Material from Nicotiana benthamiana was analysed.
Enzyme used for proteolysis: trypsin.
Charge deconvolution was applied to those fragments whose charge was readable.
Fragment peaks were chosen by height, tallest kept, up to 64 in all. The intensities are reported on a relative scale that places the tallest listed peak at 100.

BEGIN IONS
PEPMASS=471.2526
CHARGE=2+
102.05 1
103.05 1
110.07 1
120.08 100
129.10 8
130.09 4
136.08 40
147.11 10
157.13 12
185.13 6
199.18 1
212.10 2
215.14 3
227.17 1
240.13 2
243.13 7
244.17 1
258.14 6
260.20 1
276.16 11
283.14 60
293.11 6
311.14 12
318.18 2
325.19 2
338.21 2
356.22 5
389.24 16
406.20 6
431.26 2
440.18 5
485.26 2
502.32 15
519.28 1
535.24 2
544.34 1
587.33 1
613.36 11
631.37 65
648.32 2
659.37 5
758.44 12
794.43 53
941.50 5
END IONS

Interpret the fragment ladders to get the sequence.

Given a precursor m/z of 471.2526 and a charge of 2+, the neutral mass equals 940.491 Da.

y ions read from the C-terminal end; the starting point is water plus a proton (19.018):
y1 147.11: +128.09 = K
y2 276.16: +129.05 = E
y3 389.24: +113.08 = L/I
y4 502.32: +113.08 = L/I
y5 631.37: +129.05 = E
y6 794.43: +163.06 = Y
MH+ - last y ion: 147.07 = F

b series, read from the N-terminus, beginning at a proton (1.007):
b2 311.14: +310.13 = a gap that fits F + Y (order open)
b3 440.18: +129.04 = E

The matched peptide reads FYEILEK and has a calculated mass of 940.491 Da. The steps do not tell L from I, so the letters chosen there are not shown by the ladders.

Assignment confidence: 0.99
Fragment assignments: 102.05: E immonium, 120.08: F immonium, 129.10: y1-H2O, 130.09: y1-NH3, 136.08: Y immonium, 147.11: y1, 199.18: int(IL-CO), 215.14: int(EI-CO), 227.17: int(IL), 243.13: int(EI), 258.14: y2-H2O, 276.16: y2, 283.14: a2, 293.11: int(YE), 311.14: b2, 338.21: int(EIL-H2O), 356.22: int(EIL), 389.24: y3, 406.20: int(YEI), 440.18: b3, 485.26: int(EILE), 502.32: y4, 519.28: int(YEIL), 613.36: y5-H2O, 631.37: y5, 794.43: y6, 941.50: precursor